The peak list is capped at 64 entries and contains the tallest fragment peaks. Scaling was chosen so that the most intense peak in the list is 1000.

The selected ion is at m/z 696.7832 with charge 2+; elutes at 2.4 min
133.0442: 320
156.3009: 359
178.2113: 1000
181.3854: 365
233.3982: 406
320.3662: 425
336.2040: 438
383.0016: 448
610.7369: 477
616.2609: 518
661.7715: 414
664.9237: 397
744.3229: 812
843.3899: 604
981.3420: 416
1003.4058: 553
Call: TAGC(cam)C(cam)VQC(cam)SHGR - 90%
Elemental formula: C51H85N21O19S3
Monoisotopic mass: 1391.5493 Da
Precursor error: +1.8 ppm
Explained intensity: 41%
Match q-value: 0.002
Neutral mass: 1391.552 Da
Residues the ladder does not order: T1-A2, G3-C4, C8-R12
Fragment assignments: Imm-C(cam) = 133.0442, y10++ = 610.7369, y5 = 616.2609, y6 = 744.3229, y7 = 843.3899, y8 = 1003.4058

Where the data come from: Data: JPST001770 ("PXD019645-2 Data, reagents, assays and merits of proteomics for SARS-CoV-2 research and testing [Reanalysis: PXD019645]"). Proteins were proteolysed with trypsin. The experiment used Orbitrap Fusion Lumos as its mass spectrometer.